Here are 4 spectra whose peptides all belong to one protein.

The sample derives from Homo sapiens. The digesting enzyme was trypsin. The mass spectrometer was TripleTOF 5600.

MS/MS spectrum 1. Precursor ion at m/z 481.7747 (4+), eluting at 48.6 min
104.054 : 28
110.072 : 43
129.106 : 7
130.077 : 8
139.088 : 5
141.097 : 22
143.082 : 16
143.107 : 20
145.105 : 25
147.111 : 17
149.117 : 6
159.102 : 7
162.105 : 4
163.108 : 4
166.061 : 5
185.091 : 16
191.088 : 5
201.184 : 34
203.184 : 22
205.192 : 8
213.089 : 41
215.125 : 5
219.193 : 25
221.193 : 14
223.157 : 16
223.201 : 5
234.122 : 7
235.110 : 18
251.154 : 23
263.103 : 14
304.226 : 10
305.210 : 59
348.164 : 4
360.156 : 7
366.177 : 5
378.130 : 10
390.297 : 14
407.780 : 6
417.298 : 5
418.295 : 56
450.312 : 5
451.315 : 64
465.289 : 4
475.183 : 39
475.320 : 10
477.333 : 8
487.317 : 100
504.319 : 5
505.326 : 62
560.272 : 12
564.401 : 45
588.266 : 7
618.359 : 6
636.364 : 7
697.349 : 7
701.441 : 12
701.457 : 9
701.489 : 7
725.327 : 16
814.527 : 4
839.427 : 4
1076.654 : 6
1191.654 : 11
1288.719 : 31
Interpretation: [+304.2054]-ISMPDFDLHLK[+304.2054] 99%
Marked peaks:
- Imm-M, 104.054
- Imm-H, 110.072
- internal DF, 263.103
- whole tag, 305.210
- internal PDF, 360.156
- internal DLH, 366.177
- internal DFD, 378.130
- a1, 390.297
- y4 2+, 407.780
- b1, 418.295
- y1, 451.315
- y5 2+, 465.289
- internal PDFD, 475.183
- a2, 477.333
- b2-H2O, 487.317
- b2, 505.326
- y2, 564.401
- internal PDFDL, 588.266
- b3-H2O, 618.359
- b3, 636.364
- y3, 701.457
- y6, 1076.654
- y7, 1191.654
- y8, 1288.719

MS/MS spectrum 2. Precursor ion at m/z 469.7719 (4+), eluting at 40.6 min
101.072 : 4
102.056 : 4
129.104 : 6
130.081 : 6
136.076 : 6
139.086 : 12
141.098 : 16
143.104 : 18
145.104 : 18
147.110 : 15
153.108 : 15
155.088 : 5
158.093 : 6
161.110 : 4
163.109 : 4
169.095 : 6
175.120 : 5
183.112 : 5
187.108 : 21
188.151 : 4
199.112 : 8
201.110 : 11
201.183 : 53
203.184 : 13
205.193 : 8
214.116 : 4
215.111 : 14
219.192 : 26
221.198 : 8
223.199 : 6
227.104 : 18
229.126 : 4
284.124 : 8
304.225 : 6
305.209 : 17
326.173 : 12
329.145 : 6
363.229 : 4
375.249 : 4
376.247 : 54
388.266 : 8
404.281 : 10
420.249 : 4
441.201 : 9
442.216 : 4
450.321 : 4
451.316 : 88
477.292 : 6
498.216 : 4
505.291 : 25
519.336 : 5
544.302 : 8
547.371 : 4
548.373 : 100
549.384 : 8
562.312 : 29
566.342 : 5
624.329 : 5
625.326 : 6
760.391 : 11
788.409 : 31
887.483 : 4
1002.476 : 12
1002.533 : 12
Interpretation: [+304.2054]-AEGPEVDVNLPK[+304.2054] 99%
Marked peaks:
- Imm-E, 102.056
- internal EGP, 284.124
- internal PEV, 326.173
- internal DVN, 329.145
- b1, 376.247
- y1, 451.316
- a2, 477.292
- b2, 505.291
- b3-H2O, 544.302
- y2, 548.373
- b3, 562.312
- b5, 788.409
- b6, 887.483

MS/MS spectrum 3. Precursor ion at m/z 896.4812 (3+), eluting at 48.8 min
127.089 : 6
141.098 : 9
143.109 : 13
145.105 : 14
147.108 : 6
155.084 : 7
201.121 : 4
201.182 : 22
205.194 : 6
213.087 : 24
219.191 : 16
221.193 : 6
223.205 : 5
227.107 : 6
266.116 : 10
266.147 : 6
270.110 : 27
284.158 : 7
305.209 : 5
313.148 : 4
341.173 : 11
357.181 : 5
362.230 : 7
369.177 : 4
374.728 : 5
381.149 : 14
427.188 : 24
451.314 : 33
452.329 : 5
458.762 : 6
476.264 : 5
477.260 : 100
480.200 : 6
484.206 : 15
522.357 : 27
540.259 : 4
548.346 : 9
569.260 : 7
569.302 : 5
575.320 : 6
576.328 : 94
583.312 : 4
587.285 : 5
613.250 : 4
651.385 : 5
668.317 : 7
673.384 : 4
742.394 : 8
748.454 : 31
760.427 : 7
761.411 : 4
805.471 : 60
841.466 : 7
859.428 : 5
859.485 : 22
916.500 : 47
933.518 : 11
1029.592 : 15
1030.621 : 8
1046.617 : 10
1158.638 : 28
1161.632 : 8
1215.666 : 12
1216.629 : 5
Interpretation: [+304.2054]-GDVPSVGLEGPDVDLQGPEAK[+304.2054] 99%
Marked peaks:
- internal PD, 213.087
- internal GPD, 270.110
- b1, 362.230
- internal GPDV, 369.177
- y4 2+, 374.728
- y1, 451.314
- y6-NH3 2+, 458.762
- b2, 477.260
- y2, 522.357
- b3, 576.328
- internal PSVGLE, 583.312
- b4, 673.384
- b5-H2O, 742.394
- y4, 748.454
- b5, 760.427
- y5, 805.471
- b6-H2O, 841.466
- b6, 859.485
- b7, 916.500
- y6, 933.518
- b8, 1029.592
- y7, 1046.617
- b9, 1158.638
- y8, 1161.632
- b10, 1215.666

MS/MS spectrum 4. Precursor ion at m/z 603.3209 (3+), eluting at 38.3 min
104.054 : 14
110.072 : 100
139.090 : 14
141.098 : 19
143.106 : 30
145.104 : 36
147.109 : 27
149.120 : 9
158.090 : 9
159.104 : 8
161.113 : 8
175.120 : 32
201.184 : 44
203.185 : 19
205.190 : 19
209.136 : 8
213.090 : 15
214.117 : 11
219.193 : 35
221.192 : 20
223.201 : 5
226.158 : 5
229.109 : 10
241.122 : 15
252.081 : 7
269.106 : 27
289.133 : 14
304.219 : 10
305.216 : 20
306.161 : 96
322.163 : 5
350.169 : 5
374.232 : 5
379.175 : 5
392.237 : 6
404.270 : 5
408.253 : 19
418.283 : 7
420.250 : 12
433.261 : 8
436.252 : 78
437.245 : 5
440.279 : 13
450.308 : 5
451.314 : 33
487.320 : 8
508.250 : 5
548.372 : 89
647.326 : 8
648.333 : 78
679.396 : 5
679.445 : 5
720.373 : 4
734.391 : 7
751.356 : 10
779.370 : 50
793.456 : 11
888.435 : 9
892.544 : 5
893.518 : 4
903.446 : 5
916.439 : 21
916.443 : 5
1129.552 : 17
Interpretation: [+304.2054]-MPDMHVNMPK[+304.2054] 99%
Marked peaks:
- Imm-M, 104.054
- Imm-H, 110.072
- internal VN, 214.117
- internal MH, 269.106
- a1, 408.253
- b1, 436.252
- y1, 451.314
- b6 2+, 508.250
- y2, 548.372
- b3, 648.333
- b4, 779.370
- y4, 793.456
- a5, 888.435
- b5, 916.439
- b7, 1129.552

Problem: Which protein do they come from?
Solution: Neuroblast differentiation-associated protein AHNAK (AHNAK, Q09666).